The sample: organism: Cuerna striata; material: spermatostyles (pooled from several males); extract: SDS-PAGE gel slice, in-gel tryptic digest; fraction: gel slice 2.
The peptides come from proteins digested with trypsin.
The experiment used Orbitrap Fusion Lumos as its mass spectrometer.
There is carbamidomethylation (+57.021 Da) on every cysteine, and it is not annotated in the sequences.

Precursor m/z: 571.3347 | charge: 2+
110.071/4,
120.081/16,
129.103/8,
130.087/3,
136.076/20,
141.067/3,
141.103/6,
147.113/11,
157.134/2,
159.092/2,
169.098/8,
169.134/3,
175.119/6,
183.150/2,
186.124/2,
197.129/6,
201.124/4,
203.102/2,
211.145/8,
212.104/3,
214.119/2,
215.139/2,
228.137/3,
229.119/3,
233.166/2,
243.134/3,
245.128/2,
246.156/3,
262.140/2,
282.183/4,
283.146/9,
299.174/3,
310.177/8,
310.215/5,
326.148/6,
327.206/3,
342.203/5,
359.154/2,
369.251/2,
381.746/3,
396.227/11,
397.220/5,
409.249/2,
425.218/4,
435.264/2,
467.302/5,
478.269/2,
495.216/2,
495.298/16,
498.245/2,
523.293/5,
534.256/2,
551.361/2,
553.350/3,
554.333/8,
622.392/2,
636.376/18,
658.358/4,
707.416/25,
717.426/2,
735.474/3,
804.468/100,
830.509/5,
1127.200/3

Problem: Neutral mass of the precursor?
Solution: 1140.655 Da [(m/z − 1.00728) × 2].

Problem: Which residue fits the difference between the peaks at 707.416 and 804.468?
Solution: Observed 97.052, residue mass 97.053, matched to proline (P).

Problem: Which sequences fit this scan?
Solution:
- [-17.0265]-QILPALNVYK (confidence 99%)

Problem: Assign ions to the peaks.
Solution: y1-H2O at 129.10; y1-NH3 at 130.09; Y immonium at 136.08; int PA-CO at 141.10; y1 at 147.11; int PA at 169.10; int LP-CO at 183.15; int NV-CO at 186.12; a2 at 197.13; int LP at 211.15; int NV at 214.12; int LN at 228.14; int LPA at 282.18; int ALN at 299.17; y2 at 310.18; a3 at 310.22; int LNV at 327.21; int PALN at 396.23; y3 at 409.25; b4 at 435.26; int PALNV at 495.30; y4 at 523.29; y5 at 636.38; int PALNVY at 658.36; y6 at 707.42; y7 at 804.47

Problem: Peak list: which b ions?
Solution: b4.

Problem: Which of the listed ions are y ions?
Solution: y1, y2, y3, y4, y5, y6 and y7.

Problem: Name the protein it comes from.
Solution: Parkin coregulated gene protein homolog (g.27822, A0A1B6G4I2, Cuerna arida), residues 180 to 189.